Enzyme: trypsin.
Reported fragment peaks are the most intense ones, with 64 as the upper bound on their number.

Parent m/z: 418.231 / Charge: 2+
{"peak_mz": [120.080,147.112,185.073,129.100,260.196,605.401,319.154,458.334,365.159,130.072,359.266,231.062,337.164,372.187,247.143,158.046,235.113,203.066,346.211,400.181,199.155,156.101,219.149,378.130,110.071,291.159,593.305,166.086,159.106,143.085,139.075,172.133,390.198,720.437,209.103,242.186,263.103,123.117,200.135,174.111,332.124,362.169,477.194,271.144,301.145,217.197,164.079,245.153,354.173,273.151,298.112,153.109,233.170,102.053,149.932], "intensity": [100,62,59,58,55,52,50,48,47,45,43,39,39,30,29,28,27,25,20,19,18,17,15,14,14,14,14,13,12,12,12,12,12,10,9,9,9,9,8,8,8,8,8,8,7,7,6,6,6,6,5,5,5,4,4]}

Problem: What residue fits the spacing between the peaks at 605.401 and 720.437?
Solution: Spacing 115.036 -> aspartate (D), residue mass 115.027.

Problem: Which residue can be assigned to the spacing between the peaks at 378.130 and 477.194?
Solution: Gap: 99.064 | Match: valine (V) | Residue mass: 99.068

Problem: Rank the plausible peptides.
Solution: N[Deamidated]DFVVLK [98%]

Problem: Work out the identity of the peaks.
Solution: 120.080: immonium F, 147.112: y1, 203.066: a2, 231.062: b2, 242.186: y2-H2O, 260.196: y2, 346.211: internal FVV, 359.266: y3, 362.169: internal DFV, 378.130: b3, 458.334: y4, 477.194: b4, 605.401: y5, 720.437: y6

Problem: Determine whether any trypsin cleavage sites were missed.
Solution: Zero.

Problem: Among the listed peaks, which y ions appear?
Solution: y1, y2, y3, y4, y5 and y6.

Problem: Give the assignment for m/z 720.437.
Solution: The peak at m/z 720.437 is the ion y6, which here means the last 6 residues (DFVVLK), charge 1+.

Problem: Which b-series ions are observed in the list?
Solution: b2, b3 and b4.